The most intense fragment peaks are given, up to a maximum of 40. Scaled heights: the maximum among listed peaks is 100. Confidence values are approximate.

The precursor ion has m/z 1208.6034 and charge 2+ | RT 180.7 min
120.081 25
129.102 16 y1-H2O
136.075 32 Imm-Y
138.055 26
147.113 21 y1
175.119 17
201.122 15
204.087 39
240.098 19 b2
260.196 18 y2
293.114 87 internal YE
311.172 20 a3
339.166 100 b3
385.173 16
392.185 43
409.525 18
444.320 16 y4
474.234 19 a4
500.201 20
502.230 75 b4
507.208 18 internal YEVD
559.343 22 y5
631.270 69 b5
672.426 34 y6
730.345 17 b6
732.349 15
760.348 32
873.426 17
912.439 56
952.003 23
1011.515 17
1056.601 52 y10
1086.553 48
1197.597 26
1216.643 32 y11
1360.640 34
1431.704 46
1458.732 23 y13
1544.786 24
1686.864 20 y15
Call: (-17.03)-QQVYEVDLNQC(+57.02)GPMVLDALIK - 0.99
Chemical formula: C106H170N26O34S2; Calculated monoisotopic mass: 2415.1814 Da; Precursor error: +4.5 ppm; Matched intensity: 56%; Measured neutral mass: 2415.192 Da; Residues whose order the peaks leave open: Q1-Q2, D7-L8, N9-Q10, G12-V15, A18-L19

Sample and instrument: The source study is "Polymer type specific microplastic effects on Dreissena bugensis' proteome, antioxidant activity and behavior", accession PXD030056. The sample derives from Dreissena rostriformis bugensis. Sample details: material: digestive gland. Enzymatic digestion was performed using trypsin. Tandem mass spectra were obtained on Q Exactive HF-X.